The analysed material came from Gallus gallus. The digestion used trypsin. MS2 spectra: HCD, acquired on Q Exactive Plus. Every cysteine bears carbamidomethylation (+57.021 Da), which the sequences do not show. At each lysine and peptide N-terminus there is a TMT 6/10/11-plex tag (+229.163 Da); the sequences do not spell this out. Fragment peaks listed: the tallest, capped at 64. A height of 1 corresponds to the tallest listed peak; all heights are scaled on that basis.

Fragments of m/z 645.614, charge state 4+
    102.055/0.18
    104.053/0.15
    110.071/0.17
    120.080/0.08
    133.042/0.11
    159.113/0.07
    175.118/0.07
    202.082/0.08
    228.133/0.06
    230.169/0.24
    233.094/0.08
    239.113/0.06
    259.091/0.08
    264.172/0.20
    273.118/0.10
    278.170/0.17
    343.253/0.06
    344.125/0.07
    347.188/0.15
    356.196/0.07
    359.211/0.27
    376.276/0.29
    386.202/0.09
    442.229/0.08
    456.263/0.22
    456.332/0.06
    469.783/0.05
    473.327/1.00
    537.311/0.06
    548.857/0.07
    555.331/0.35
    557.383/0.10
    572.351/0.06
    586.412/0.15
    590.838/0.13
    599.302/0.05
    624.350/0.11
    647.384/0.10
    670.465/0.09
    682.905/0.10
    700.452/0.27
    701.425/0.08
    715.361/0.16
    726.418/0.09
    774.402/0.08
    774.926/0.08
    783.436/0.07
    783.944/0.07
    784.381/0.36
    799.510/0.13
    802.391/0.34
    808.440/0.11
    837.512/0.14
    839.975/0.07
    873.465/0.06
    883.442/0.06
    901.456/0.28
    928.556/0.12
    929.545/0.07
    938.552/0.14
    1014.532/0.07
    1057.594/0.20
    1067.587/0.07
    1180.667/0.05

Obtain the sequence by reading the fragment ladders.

Taking the precursor at m/z 645.614 with its charge of 4+, we get a neutral mass of 2578.427 Da.

From a start of water plus a proton (19.018), the y ions read from the C-terminal end:
y1 376.276: +357.258 = K(+229.16)
y2 473.327: +97.051 = P
y3 586.412: +113.085 = L/I
y4 700.452: +114.040 = N
y5 837.512: +137.060 = H
y6 938.552: +101.040 = T
y7 1067.587: +129.035 = E
y8 1180.667: +113.080 = L/I
What remains between the final y ion and the whole peptide (MH+)? 1398.77 = residues not identified by this step

b ladder (N-terminus first), start = proton (1.007):
b1 359.211: +358.204 = E with the terminal +229.16
b2 456.263: +97.052 = P
b3 555.331: +99.068 = V
b4 715.361: +160.030 = C(+57.02)
b5 802.391: +87.030 = S
b6 901.456: +99.065 = V
b7 1014.532: +113.076 = L/I

The complement of y 1180.667 lies 385.24 from b 1014.532: residues not identified by this step

Combined: EPVCSVL[385.24 Da]LETHNLPK. These steps give only the mass of each gap. Read L as L or I.

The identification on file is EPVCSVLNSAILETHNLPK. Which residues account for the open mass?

Gap 385.24 -> NSAI (385.196)
Total: 2578.419 Da calculated, 2578.427 Da from the precursor.

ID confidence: 99%
Peak annotations:
473.327 y2+
784.381 b5-H2O+
555.331 b3+
802.391 b5+
376.276 y1+
901.456 b6+
700.452 y4+
359.211 b1+
230.169 intact tag
456.263 b2+
102.055 Imm-E
110.071 Imm-H
715.361 b4+
586.412 y3+
938.552 y6+
837.512 y5+
590.838 y8++
133.042 Imm-C(cam)
682.905 y10++
273.118 int NSA
647.384 y9++
726.418 y11++
386.202 int LNSA
774.926 y12-NH3++
202.082 int NS
774.402 a5+
1067.587 y7+
783.944 y12++ isotope
1014.532 b7+
783.436 y12++
839.975 y13++
873.465 a6+
239.113 int TH
228.133 int LN
537.311 b3-H2O+
883.442 b6-H2O+
1180.667 y8+
469.783 y6++